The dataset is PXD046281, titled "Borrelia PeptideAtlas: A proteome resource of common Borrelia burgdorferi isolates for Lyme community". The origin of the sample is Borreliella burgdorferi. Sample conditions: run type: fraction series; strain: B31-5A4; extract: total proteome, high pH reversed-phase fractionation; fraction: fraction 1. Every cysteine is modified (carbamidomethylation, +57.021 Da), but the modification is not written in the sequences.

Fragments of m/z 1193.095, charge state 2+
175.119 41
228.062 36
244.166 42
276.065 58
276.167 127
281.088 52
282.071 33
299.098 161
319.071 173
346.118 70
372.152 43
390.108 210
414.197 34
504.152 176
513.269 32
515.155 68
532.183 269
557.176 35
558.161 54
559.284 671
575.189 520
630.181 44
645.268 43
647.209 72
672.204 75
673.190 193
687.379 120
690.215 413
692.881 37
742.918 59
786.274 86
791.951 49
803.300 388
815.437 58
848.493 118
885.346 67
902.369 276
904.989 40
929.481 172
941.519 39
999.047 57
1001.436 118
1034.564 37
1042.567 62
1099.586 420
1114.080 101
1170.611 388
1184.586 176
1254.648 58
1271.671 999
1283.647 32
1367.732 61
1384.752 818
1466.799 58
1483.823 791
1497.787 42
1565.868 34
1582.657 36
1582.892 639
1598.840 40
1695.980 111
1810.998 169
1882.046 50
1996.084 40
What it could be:
#1 (ac)-DCAN(deam)ADIVVITAGLNQKPGETR	0.99
Chemical formula: C99H165N29O37S; Calculated monoisotopic mass: 2384.1642 Da; Cleavages seen: 18 of 21
Annotation: 175.12 = y1; 276.17 = y2; 559.28 = y5; 687.38 = y6; 692.88 = y13++; 791.95 = y15++; 815.44 = y7; 848.49 = y16++; 902.37 = b8; 929.48 = y8; 941.52 = y18++; 999.05 = y19++; 1001.44 = b9; 1034.56 = y20++; 1042.57 = y9; 1099.59 = y10; 1170.61 = y11; 1184.59 = precursor-NH3++; 1254.65 = y12-NH3; 1271.67 = y12; 1367.73 = y13-NH3; 1384.75 = y13; 1466.80 = y14-NH3; 1483.82 = y14; 1565.87 = y15-NH3; 1582.89 = y15; 1695.98 = y16; 1811.00 = y17; 1882.05 = y18